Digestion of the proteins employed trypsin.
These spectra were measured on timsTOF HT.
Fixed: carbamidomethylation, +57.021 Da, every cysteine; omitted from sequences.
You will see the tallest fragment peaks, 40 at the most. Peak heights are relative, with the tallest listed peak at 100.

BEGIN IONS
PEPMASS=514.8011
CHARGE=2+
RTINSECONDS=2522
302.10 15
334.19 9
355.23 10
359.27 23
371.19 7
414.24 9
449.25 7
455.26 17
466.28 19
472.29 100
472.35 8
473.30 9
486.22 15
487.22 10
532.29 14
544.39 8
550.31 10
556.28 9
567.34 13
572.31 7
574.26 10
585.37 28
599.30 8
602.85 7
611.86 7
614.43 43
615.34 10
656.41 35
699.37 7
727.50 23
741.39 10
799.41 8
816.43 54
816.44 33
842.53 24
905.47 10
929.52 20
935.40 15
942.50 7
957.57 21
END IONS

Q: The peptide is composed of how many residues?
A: 10 residues long.

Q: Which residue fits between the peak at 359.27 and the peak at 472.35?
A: Observed difference: 113.08. Matching residue: leucine or isoleucine (L/I). Residue mass: 113.08.

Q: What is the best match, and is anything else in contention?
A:
1. ADDLAAIVIK: 99%

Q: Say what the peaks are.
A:
302.10: b3+
355.23: int AAIV
359.27: y3+
472.35: y4+
486.22: b5+
614.43: y6+
727.50: y7+
842.53: y8+
957.57: y9+